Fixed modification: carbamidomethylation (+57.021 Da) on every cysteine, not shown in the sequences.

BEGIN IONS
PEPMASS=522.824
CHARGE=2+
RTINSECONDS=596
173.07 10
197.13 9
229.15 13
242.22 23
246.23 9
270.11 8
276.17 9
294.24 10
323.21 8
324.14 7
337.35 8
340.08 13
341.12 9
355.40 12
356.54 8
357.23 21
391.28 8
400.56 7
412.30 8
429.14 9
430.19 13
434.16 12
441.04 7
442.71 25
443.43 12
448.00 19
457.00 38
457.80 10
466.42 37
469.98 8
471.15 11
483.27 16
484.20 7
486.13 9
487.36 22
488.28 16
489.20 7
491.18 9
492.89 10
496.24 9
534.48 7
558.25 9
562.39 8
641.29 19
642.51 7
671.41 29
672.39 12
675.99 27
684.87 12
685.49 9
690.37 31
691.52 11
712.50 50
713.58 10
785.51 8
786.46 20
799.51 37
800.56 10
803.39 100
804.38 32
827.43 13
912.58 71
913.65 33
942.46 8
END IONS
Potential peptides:
1. IKLKSAASLN	0.99
Theoretical neutral mass: 1043.6339 Da
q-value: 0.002
Organism: Bos taurus
Measured neutral mass: 1043.633 Da
Cleavage: one end was not made by the enzyme
Order taken from the database: I1-K2, S5-A6
Peak labels:
mz,ion
246.23,y(2)
562.39,y(6)
690.37,y(7)
803.39,y(8)
242.22,b(2)
355.40,b(3)
483.27,b(4)
641.29,b(6)
712.50,b(7)
799.51,b(8)
912.58,b(9)
457.00,b(9) 2+
229.15,y(2)-NH3
785.51,y(8)-H2O
786.46,y(8)-NH3
466.42,y(9) 2+ or b(4)-NH3
484.20,b(4) 13C
691.52,y(7) 13C
713.58,b(7) 13C
800.56,b(8) 13C
804.38,y(8) 13C
913.65,b(9) 13C

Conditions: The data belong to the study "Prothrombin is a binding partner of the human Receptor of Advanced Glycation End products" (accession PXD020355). Organism of origin: Homo sapiens. The sample: material: plasma; extract: pull-down eluate, SDS-PAGE gel band, trypsin and chymotrypsin in-gel digest; fraction: gel spot 18. Proteolysis was carried out with chymotrypsin. Instrument: LTQ Orbitrap; fragmentation: CID. Fragments were measured at unit resolution, so match them within 0.5 m/z.